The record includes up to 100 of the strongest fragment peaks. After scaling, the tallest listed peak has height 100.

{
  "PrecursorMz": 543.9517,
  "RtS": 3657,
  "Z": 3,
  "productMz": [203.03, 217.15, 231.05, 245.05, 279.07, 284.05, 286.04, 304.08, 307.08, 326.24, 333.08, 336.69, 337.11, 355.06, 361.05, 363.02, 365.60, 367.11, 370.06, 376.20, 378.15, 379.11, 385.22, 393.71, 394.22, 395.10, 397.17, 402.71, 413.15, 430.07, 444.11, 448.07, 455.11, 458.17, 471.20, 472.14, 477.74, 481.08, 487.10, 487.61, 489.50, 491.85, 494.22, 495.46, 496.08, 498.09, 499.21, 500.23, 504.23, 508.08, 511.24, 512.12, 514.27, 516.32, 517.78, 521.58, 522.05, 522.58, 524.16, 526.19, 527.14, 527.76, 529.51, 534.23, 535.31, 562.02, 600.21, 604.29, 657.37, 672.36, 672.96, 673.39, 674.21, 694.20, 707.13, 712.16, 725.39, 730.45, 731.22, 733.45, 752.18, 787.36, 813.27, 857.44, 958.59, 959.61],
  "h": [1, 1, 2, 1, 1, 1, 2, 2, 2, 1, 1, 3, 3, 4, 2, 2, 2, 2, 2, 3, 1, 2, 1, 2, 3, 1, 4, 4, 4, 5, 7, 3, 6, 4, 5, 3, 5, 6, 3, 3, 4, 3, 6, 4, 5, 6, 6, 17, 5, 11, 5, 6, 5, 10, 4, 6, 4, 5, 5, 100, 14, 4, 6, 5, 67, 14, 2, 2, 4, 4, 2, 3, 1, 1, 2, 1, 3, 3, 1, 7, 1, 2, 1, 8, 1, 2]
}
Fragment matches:
- 672.36: y6+
- 336.69: y6++
- 787.36: y7+
- 394.22: y7++
- 376.20: b1+
- 730.45: b5+
Assignment: [+304.2071]-AGAPELDPADVDR (prob. 90%)
Elemental formula: C63[13C]7H113N17[15N]2O25
Error: +0.1 ppm
Share of listed intensity explained: 4%
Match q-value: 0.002
Order not fixed by the main ion series: G2-E5, P8-R13

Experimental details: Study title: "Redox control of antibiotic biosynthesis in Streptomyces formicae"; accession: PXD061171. The sample material stems from Streptomyces formicae. Sample conditions: material: whole-cell biomass; medium: SFM agar; time: 5 days growth. The peptides result from digestion with trypsin. Data were collected with CID fragmentation on Orbitrap Eclipse. Expect fragment mass errors of up to 0.5 m/z.